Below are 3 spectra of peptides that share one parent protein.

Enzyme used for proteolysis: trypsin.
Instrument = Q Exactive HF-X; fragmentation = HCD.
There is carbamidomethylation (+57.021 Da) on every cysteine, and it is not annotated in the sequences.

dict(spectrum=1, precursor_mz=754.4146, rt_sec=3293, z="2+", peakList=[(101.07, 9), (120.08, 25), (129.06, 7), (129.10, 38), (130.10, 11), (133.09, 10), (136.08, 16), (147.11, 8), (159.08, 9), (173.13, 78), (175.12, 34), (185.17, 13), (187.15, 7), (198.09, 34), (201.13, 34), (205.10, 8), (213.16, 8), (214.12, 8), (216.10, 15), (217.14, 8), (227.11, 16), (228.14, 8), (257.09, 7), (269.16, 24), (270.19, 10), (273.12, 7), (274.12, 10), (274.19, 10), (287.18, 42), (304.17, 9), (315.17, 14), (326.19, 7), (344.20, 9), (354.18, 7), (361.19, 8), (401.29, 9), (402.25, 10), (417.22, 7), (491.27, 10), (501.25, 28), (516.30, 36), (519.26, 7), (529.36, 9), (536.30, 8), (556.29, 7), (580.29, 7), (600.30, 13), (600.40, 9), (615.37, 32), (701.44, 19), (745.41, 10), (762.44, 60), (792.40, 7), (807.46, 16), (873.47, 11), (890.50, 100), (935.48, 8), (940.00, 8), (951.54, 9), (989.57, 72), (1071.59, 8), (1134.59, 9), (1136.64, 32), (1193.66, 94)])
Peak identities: 175.12 -> y1 +R, 274.19 -> y2 +V, 402.25 -> y3 +Q, 516.30 -> y4 +N, 615.37 -> y5 +V, 762.44 -> y6 +F, 890.50 -> y7 +Q, 989.57 -> y8 +V, 1136.64 -> y9 +F, 1193.66 -> y10 +G, 159.08 -> b2 +GT, 216.10 -> b3 +G, 315.17 -> b4 +V, 519.26 -> b6 +GF, 873.47 -> y7-NH3, 198.09 -> b3-H2O, 354.18 -> b5-H2O, 501.25 -> b6-H2O, 287.18 -> a4, 491.27 -> a6, 745.41 -> precursor-H2O^2, 205.10 -> GF internal, 214.12 -> VN internal, 228.14 -> VQ internal, 304.17 -> VGF internal, 361.19 -> FVN internal, 101.07 -> imm. Q, 120.08 -> imm. F
Assignment: GTGVGFVQFVNQVR
How sure: 99%

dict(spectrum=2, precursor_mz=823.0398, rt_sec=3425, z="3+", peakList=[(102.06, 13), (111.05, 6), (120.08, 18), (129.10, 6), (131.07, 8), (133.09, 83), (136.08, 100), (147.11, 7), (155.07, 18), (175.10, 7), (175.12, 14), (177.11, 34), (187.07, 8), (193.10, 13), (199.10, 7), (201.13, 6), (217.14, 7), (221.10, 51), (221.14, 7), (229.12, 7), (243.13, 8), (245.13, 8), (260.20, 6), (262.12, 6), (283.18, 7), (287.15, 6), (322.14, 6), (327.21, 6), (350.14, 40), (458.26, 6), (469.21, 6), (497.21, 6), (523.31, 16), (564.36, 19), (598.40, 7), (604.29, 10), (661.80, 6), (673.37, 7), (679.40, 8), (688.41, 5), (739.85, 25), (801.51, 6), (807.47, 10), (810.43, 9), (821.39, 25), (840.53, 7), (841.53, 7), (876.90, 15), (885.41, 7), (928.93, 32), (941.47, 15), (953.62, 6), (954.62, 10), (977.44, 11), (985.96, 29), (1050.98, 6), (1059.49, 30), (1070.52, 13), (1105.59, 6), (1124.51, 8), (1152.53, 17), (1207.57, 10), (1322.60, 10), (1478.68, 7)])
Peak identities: 175.12 -> y1 +R, 564.36 -> y4 +YIL, 810.43 -> y6 +MD, 941.47 -> y7 +M, 1070.52 -> y8 +E, 1207.57 -> y9 +H, 604.29 -> y9^2, 1322.60 -> y10 +D, 661.80 -> y10^2, 739.85 -> y12^2 +GV, 821.39 -> y13^2 +Y, 885.41 -> y14^2 +Q, 928.93 -> y15^2 +S, 985.96 -> y16^2 +N, 1059.49 -> y17^2 +F, 1152.53 -> y19^2 +GE, 221.10 -> b2 +YG, 350.14 -> b3 +E, 497.21 -> b4 +F, 876.90 -> y14-NH3^2, 977.44 -> y16-NH3^2, 1050.98 -> y17-NH3^2, 193.10 -> a2, 322.14 -> a3, 469.21 -> a4, 187.07 -> GE internal, 262.12 -> FN internal, 102.06 -> imm. E, 120.08 -> imm. F, 136.08 -> imm. Y
Assignment: YGEFNSQYGVDHEMMDYILR
How sure: 99%

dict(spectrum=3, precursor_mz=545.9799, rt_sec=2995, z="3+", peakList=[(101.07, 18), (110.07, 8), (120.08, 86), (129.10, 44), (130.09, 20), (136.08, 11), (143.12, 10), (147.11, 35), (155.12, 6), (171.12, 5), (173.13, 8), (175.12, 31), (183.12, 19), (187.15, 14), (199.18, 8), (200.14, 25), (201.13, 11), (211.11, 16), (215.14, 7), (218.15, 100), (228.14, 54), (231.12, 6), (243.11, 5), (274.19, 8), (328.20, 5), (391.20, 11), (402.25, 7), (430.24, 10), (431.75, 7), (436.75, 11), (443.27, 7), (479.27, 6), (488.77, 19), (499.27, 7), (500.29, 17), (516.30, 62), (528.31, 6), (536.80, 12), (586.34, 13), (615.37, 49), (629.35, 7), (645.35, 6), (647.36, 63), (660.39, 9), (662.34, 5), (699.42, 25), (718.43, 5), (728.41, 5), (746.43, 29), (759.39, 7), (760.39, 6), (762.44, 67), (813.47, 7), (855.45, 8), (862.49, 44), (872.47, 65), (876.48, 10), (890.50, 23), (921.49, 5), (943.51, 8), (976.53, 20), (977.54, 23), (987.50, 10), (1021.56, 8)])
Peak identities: 175.12 -> y1 +R, 274.19 -> y2 +V, 402.25 -> y3 +Q, 516.30 -> y4 +N, 615.37 -> y5 +V, 762.44 -> y6 +F, 890.50 -> y7 +Q, 443.27 -> b5, 500.29 -> b6 +G, 647.36 -> b7 +F, 746.43 -> b8 +V, 1021.56 -> b10 +QF, 499.27 -> y4-NH3, 629.35 -> b7-H2O, 728.41 -> b8-H2O, 718.43 -> a8, 101.07 -> imm. Q, 120.08 -> imm. F
Assignment: KGTGVGFVQFVNQVR
How sure: 99%

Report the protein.
HTH araC/xylS-type domain-containing protein (CKN69_03295, A0A7Z8D2A5, Carnobacterium divergens).

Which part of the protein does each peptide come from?
KGTGVGFVQFVNQVR (202-216), GTGVGFVQFVNQVR (203-216), YGEFNSQYGVDHEMMDYILR (721-740).

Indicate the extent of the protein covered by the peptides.
A total of 35 of 779 residues (4%).